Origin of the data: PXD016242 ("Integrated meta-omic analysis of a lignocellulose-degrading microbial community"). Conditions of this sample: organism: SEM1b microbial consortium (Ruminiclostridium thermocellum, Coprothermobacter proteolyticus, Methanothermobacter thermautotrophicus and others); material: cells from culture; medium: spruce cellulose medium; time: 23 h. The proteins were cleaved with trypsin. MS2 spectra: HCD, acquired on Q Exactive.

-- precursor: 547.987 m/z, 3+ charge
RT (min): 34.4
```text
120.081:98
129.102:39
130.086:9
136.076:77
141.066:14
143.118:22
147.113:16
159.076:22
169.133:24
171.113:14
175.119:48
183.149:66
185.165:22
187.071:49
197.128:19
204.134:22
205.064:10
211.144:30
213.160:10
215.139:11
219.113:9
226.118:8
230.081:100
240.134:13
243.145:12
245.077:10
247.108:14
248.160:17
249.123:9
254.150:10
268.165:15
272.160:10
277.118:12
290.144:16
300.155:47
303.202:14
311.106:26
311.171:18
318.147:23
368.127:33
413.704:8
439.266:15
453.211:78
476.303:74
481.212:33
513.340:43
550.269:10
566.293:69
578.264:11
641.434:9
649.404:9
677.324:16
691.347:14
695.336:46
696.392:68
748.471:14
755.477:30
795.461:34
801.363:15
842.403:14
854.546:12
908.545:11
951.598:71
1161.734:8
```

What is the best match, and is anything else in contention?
{"YM(+15.99)GIPIPVNKPIVGK": "secure"}

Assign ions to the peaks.
y1-H2O 129.102, y1-NH3 130.086, imm(Y) 136.076, y1 147.113, y2 204.134, b2-CH4SO 247.108, int. GIP 268.165, y3 303.202, b2 311.106, int. PVN 311.171, int. M(+15.99)GI 318.147, b3 368.127, int. PVNK 439.266, y9^2 476.303, b4 481.212, y5 513.340, a5 550.269, b5 578.264, y6 641.434, int. PIPVNK 649.404, b6 691.347, y7 755.477, y8 854.546, y9 951.598, y11 1161.734

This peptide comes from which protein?
2-isopropylmalate synthase (leuA, A3DF94, Acetivibrio thermocellus), residues 275 to 289.

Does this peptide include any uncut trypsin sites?
No missed sites.